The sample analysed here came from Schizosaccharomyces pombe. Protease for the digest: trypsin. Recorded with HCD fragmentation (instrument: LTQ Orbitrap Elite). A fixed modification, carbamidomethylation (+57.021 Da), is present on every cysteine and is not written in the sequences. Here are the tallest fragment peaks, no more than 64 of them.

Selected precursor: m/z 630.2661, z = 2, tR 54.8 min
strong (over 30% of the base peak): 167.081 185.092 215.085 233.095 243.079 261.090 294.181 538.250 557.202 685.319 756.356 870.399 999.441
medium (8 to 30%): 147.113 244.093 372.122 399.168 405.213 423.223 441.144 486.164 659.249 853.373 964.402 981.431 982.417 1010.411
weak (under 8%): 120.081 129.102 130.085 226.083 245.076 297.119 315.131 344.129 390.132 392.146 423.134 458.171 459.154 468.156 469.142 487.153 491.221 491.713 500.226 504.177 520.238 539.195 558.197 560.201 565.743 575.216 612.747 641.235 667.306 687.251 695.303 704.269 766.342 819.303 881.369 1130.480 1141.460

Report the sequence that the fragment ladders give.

The uncharged mass of the precursor at m/z 630.2661 (2+) is 1258.518 Da.

Stepping through the y ions from the C-terminus, beginning from water plus a proton (19.018):
y1 147.113: +128.095 = K
y2 294.181: +147.068 = F
y3 423.223: +129.042 = E
y4 538.250: +115.027 = D
y5 685.319: +147.069 = F
y6 756.356: +71.037 = A
y7 870.399: +114.043 = N
y8 999.441: +129.042 = E
y9 1130.480: +131.039 = M
Going from the last y ion to the whole peptide (MH+): 129.04 = E

b series, read from the N-terminus, starting from a proton (1.007):
b2 261.090: +260.083 = tentatively E + M, order unknown
b3 390.132: +129.042 = E
b4 504.177: +114.045 = N
b5 575.216: +71.039 = A

The peptide EMENAFDEFK is the match, with a theoretical mass of 1258.518 Da.

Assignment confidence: 99%
Interpreted peaks:
mz,ion
147.11,y1 +K
294.18,y2 +F
423.22,y3 +E
538.25,y4 +D
685.32,y5 +F
756.36,y6 +A
870.40,y7 +N
999.44,y8 +E
500.23,y8++
1130.48,y9 +M
565.74,y9++
261.09,b2 +EM
390.13,b3 +E
504.18,b4 +N
575.22,b5 +A
129.10,y1-H2O
130.09,y1-NH3
405.21,y3-H2O
520.24,y4-H2O
667.31,y5-H2O
853.37,y7-NH3
981.43,y8-H2O
982.42,y8-NH3
491.22,y8-H2O++
491.71,y8-NH3++
243.08,b2-H2O
372.12,b3-H2O
486.16,b4-H2O
487.15,b4-NH3
557.20,b5-H2O
704.27,b6-H2O
819.30,b7-H2O
233.10,a2
226.08,internal-EN-H2O
244.09,internal-EN
245.08,internal-DE
297.12,internal-ENA-H2O
315.13,internal-ENA
392.15,internal-FDE
120.08,F immonium